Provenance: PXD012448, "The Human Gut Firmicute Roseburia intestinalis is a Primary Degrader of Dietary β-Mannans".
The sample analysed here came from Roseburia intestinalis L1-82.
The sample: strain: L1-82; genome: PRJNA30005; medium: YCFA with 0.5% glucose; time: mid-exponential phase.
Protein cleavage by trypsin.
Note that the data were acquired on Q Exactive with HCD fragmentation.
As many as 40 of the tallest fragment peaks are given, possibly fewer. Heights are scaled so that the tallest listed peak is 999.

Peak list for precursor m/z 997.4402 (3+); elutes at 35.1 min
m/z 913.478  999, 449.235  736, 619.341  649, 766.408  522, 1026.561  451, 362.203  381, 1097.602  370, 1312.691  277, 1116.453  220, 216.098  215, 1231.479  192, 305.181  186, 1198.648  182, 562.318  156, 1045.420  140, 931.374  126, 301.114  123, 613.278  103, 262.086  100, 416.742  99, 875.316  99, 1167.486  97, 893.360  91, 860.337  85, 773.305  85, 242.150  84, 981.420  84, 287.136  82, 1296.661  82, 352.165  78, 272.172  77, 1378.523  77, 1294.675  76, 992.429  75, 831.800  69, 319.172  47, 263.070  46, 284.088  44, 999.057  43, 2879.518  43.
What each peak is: 216.10 = NT internal; 242.15 = b3; 262.09 = M(ox)N internal; 263.07 = DM(ox) internal; 287.14 = NTA internal; 301.11 = NAD internal; 305.18 = y3; 352.17 = FFG internal; 362.20 = y4; 449.24 = y5; 562.32 = y6; 613.28 = b6; 619.34 = y7; 766.41 = y8; 773.31 = b7; 860.34 = b8; 913.48 = y9; 931.37 = b9; 981.42 = b10-CH4SO; 1026.56 = y10; 1045.42 = b10; 1097.60 = y11; 1116.45 = b11; 1167.49 = b12-CH4SO; 1198.65 = y12; 1231.48 = b12; 1294.68 = y13-H2O; 1312.69 = y13; 1378.52 = b13
Sequence: GIASM(ox)HC(cam)SANADM(ox)NGENTAIFFGLSGTGK
Estimated confidence: 0.99
Elemental formula: C123H192N36O45S3; From protein: Phosphoenolpyruvate carboxykinase (ATP) (pckA, C7GDF5); Position in protein: 220-248; Protein's organism: Roseburia intestinalis; Neutral mass: 2989.299 Da; Stretches of unproven order: G1-A3, S4-H6, N14-E16, T27-K29